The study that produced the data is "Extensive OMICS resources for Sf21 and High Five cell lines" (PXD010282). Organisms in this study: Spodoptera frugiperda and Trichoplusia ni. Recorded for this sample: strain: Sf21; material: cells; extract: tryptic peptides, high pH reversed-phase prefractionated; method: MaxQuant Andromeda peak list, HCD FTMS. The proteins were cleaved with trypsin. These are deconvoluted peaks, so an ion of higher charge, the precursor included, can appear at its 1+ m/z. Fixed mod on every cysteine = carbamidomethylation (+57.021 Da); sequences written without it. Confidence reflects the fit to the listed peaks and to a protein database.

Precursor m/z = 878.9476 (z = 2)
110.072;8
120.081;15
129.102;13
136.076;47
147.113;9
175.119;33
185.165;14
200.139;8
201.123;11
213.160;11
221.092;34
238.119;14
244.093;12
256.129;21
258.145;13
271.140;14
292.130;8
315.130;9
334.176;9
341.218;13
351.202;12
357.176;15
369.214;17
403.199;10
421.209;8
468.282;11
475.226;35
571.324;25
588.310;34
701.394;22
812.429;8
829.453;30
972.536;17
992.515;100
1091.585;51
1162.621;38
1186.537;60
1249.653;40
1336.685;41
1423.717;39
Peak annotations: 175.119 = y1, 475.226 = y4, 588.310 = y5, 701.394 = y6, 829.453 = y7, 992.515 = y8, 1091.585 = y9, 1162.621 = y10, 1249.653 = y11, 1336.685 = y12, 1423.717 = y13, 221.092 = b2, 334.176 = b3, 421.209 = b4, 812.429 = y7-NH3, 403.199 = b4-H2O, 201.123 = internal LS, 244.093 = internal NE, 258.145 = internal GLS, 292.130 = internal YQ, 136.076 = imm. Y
Match: YGLSSSAVYQILGNER, probability 0.99
Modified residues: none
Elemental formula: C77H121N21O26
Bonds covered: 12 of 15
Observed mass: 1755.881 Da